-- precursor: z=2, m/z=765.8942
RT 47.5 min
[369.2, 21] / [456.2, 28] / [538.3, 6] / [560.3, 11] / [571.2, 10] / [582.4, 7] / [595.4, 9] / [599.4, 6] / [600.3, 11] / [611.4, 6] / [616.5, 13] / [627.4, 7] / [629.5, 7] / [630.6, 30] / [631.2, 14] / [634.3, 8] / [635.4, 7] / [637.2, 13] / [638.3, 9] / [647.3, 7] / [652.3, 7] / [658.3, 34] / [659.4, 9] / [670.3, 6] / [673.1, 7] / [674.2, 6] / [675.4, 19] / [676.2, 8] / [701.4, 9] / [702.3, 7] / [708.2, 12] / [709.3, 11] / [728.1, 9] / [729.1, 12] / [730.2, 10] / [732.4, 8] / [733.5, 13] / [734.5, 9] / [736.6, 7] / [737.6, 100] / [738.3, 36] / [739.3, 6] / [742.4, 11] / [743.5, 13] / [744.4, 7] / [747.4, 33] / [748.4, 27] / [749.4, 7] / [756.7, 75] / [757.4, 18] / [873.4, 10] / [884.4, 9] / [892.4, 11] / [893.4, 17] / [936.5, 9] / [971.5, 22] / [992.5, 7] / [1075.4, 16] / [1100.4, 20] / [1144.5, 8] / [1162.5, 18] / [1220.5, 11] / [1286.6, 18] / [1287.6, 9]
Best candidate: PFSVESLLSDSPPR 99%
PTMs: none; Monoisotopic mass: 1529.7726 Da; Precursor mass error: +0.8 ppm; Explained intensity: 37%; Peptide ends: one end was not made by the enzyme
Explained peaks: parent-H2O++ 756.7, y6 658.3, y4 456.2, y9 971.5, y3 369.2, y10 1100.4, y12 1286.6, b11 1162.5, b10 1075.4, b5 560.3, b7-H2O 742.4, y11++ 600.3, y5 571.2, b8 873.4, y6 iso1 659.4, y12 iso1 1287.6, y8 884.4, b11-H2O 1144.5, a7 732.4, b6 647.3

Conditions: Synthetic tryptic peptide pools, 1 h LC gradient, Orbitrap Fusion Lumos, DDA with HCD, ion trap CID, ETD fragmentation methods. Experimental condition: run type: standard; material: synthetic tryptic peptide pool. Spectra were acquired by CID fragmentation. Fragments were measured at unit resolution, so match them within 0.5 m/z. Material: synthetic peptides.